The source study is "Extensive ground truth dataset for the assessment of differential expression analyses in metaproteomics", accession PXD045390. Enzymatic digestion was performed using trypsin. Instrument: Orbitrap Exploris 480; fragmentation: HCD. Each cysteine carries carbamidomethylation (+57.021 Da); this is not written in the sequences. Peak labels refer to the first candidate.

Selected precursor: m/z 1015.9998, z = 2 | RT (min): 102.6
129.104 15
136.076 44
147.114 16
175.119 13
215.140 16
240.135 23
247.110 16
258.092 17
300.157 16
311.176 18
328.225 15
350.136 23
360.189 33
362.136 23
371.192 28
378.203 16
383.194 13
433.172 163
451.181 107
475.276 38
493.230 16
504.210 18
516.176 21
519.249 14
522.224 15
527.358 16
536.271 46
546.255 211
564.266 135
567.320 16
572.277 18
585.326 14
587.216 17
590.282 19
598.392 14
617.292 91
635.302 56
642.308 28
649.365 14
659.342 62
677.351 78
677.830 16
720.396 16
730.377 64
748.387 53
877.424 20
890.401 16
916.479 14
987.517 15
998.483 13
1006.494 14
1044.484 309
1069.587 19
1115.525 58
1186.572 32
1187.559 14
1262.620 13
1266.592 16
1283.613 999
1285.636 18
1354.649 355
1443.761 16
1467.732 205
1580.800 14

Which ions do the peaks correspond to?
Y immonium	136.08
y1	175.12
int TI	215.14
int APA	240.14
int TII	328.23
b3	350.14
int YTI-H2O	360.19
int YTI	378.20
b4-H2O	433.17
b4	451.18
int DYTI	493.23
a5	536.27
b5-H2O	546.26
b5	564.27
y5-H2O	572.28
y5	590.28
y13²⁺	642.31
b6-H2O	659.34
b6	677.35
y14²⁺	677.83
a7	720.40
b7-H2O	730.38
b7	748.39
y8	890.40
b9	916.48
b10	987.52
y10	1044.48
y11	1115.53
y12	1186.57
y13-NH3	1266.59
y13	1283.61
y14	1354.65
y15	1467.73
y16	1580.80

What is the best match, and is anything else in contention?
ADYTIIAPAAPGGGWDQTAR
P(correct): 99%